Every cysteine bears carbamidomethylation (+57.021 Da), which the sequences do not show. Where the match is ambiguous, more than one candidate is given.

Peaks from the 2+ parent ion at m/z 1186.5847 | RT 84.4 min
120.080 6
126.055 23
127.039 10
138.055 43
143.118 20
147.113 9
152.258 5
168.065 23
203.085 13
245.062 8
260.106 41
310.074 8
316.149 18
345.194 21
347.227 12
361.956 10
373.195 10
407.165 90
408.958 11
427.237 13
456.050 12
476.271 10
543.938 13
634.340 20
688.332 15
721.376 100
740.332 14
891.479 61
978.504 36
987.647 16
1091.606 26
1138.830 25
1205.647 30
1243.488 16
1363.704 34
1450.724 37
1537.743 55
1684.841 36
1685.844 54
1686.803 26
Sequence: AMGITDVFSSSANLSGISSAESLK (prob. 99%)
Modifications: none; Formula: C100H166N26O38S; Mass error: -1.2 ppm; Share of listed intensity explained: 57%; Backbone bonds with an ion: 15 of 23; Source protein: Ovalbumin (SERPINB14, P01012); Location: 300-323; Precursor neutral mass: 2371.155 Da; Specificity: one end was not made by the enzyme; Order not shown by the fragments: A1-M2, T5-V7, F8-S9, S11-A12, G16-I17, S19-A20, S22-L23
Fragment assignments: 120.080: imm. F | 147.113: y1 | 203.085: b2 | 260.106: b3 | 316.149: internal TDV | 345.194: a4 | 347.227: y3 | 373.195: b4 | 476.271: y4 | 634.340: y6 | 688.332: b7 | 721.376: y7 | 891.479: y9 | 978.504: y10 | 1091.606: y11 | 1205.647: y12 | 1363.704: y14 | 1450.724: y15 | 1684.841: y17 | 1685.844: y17 13C

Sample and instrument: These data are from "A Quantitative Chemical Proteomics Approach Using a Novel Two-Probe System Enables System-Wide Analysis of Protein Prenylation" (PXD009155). Organisms in this study: Homo sapiens and Mus musculus. Protease for the digest: trypsin. Instrument | Q Exactive.